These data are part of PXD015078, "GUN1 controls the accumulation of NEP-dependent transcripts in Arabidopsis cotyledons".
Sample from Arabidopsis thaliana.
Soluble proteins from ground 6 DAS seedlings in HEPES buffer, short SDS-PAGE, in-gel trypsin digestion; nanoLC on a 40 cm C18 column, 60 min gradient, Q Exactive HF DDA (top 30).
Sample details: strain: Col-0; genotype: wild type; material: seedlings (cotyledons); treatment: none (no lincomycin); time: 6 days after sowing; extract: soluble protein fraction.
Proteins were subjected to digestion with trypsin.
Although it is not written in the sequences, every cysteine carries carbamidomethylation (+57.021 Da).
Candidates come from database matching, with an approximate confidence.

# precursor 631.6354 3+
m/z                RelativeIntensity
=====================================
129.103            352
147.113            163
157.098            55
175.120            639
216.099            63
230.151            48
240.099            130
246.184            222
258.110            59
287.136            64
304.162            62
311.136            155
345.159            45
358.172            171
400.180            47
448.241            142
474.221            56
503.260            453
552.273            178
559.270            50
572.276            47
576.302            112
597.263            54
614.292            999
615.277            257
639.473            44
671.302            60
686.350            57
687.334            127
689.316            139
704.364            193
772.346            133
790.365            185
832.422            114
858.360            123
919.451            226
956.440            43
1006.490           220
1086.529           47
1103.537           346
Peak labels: 147.113 y1 +K | 246.184 y2 +V | 448.241 y4 +SD | 576.302 y5 +Q | 704.364 y6 +Q | 832.422 y7 +Q | 919.451 y8 +S | 1006.490 y9 +S | 1103.537 y10 +P | 552.273 y10^2 | 230.151 b2 +TK | 474.221 b4 +ED | 689.316 b6 +SQ | 345.159 b6^2 | 790.365 b7 +T | 129.103 y1-H2O | 559.270 y5-NH3 | 686.350 y6-H2O | 687.334 y6-NH3 | 1086.529 y10-NH3 | 671.302 b6-H2O | 772.346 b7-H2O | 956.440 b9-H2O | 216.099 internal SQ
Putative IDs:
#1 TKEDSQTPSSQQQSDVK | 99%
Mods: none; Molecular formula: C75H125N23O34; Calculated monoisotopic mass: 1891.8759 Da; Explained intensity: 50%; Cleavages seen: 12 of 16; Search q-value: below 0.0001; Organism: Arabidopsis thaliana; Precursor neutral mass: 1891.884 Da; Order not fixed by the main ion series: T1-K2, E3-D4, S5-Q6, S14-D15